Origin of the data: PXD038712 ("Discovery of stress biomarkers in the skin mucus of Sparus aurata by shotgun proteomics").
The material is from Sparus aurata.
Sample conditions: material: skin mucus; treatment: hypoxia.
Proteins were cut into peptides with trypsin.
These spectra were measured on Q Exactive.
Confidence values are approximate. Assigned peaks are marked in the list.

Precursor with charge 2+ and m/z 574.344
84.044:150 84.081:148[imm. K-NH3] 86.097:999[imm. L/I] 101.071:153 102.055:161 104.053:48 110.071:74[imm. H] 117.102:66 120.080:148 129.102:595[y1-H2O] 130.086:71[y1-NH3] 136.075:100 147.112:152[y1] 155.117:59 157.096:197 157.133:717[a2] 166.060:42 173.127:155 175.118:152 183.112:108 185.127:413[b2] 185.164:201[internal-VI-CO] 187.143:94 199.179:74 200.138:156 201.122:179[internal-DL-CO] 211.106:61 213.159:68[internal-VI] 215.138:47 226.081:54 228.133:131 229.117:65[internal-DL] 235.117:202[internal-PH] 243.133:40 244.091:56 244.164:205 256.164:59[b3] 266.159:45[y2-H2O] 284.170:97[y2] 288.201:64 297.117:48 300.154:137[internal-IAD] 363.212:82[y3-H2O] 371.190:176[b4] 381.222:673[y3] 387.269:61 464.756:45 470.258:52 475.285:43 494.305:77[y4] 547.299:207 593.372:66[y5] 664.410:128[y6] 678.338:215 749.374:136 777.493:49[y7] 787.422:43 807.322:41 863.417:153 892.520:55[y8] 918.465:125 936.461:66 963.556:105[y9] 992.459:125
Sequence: AIADLAVIPHK [99%]
Molecular formula: C53H90N14O14
Cleavages seen: 9 of 10
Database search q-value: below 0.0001
From protein: Si:ch211-210b2.2 (LOC115569421, A0A671TIB5)
Residues: 700-710
Species: Sparus aurata
Precursor neutral mass: 1146.673 Da
Probably mixed in: GVENAMC[Carbamidomethyl]VLR, charge 2, m/z 574.78; its peaks: 157.096 b2 | 175.118 y1 | 288.201 y2 | 387.269 y3 | 547.299 y4 | 678.338 y5 | 749.374 y6 | 863.417 y7 | 992.459 y8